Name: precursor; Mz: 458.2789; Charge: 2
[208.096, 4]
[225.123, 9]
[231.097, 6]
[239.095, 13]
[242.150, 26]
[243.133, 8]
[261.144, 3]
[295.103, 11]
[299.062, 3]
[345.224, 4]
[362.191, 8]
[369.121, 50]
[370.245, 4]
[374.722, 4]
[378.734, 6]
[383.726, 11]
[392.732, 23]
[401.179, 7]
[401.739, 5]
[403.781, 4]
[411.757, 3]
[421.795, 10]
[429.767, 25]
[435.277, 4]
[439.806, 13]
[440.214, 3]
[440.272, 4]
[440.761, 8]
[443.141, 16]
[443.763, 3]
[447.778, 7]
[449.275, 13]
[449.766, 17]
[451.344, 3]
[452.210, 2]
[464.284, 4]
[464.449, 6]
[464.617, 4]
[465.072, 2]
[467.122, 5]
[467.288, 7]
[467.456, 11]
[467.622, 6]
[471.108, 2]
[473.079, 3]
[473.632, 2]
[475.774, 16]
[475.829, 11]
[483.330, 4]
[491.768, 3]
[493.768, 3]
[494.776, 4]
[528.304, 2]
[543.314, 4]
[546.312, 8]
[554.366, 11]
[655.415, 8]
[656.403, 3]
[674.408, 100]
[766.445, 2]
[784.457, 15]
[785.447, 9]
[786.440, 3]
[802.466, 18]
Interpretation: IQKLATEL (confidence 99%)
Modified residues: none
Monoisotopic mass: 914.5437 Da
Cleavages seen: 7 of 7
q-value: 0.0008
Neutral mass: 914.543 Da
Ion assignments: 261.144 [y(2)]; 362.191 [y(3)]; 546.312 [y(5)]; 674.408 [y(6)]; 802.466 [y(7)]; 401.739 [y(7)(2+)]; 242.150 [b(2)]; 370.245 [b(3)]; 483.330 [b(4)]; 554.366 [b(5)]; 655.415 [b(6)]; 784.457 [b(7)]; 392.732 [b(7)(2+)]; 243.133 [y(2)-18]; 528.304 [y(5)-18]; 656.403 [y(6)-18]; 785.447 [y(7)-17]; 225.123 [b(2)-17]; 766.445 [b(7)-18]; 383.726 [b(7)-18(2+)]; 449.275 [parent-18(2+)]; 449.766 [parent-17(2+)]; 231.097 [internal TE]

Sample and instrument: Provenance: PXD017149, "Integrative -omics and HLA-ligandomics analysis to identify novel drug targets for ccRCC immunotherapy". Sampled organism(s): Homo sapiens. Experimental condition: material: tumor tissue; clinical group: clear cell renal cell carcinoma; extract: HLA class I peptides (W6/32 immunoprecipitation). No protease step here; the peptides were measured undigested. Instrument used: LTQ Orbitrap. Fragmentation used: CID.